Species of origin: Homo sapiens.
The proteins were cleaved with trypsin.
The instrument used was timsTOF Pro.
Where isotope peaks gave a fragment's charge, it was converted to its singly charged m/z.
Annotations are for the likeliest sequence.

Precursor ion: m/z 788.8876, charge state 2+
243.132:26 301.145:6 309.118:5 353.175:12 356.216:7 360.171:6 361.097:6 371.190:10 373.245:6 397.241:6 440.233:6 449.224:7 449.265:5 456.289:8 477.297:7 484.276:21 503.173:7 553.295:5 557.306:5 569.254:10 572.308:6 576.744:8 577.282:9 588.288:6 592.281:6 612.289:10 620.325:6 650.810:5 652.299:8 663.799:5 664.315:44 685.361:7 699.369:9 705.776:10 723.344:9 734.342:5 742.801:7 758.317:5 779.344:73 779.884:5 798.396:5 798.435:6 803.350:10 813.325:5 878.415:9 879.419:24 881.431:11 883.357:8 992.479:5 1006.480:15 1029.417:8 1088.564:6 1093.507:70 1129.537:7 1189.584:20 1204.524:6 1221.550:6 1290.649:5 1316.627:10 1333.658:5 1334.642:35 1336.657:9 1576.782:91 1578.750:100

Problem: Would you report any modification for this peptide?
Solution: No, none.

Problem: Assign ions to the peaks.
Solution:
* 449.224 = y4
* 577.282 = y5 +Q
* 664.315 = y6 +S
* 779.344 = y7 +D
* 878.415 = y8 +V
* 1006.480 = y9 +Q
* 1093.507 = y10 +S
* 1221.550 = y11 +Q
* 1334.642 = y12 +I
* 243.132 = b2 +LE
* 356.216 = b3 +I
* 484.276 = b4 +Q
* 699.369 = b6 +SQ
* 798.435 = b7 +V
* 1204.524 = y11-NH3
* 1316.627 = y12-H2O
* 723.344 = y13-H2O 2+
* 553.295 = b5-H2O
* 779.884 = precursor-H2O 2+
* 371.190 = internal-EIQ

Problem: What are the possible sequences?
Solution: LEIQSQVDSQHVGH
Est. probability: 0.99

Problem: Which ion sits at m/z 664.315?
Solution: m/z 664.315 = y6; the last 6 residues (SQHVGH), charge 1+.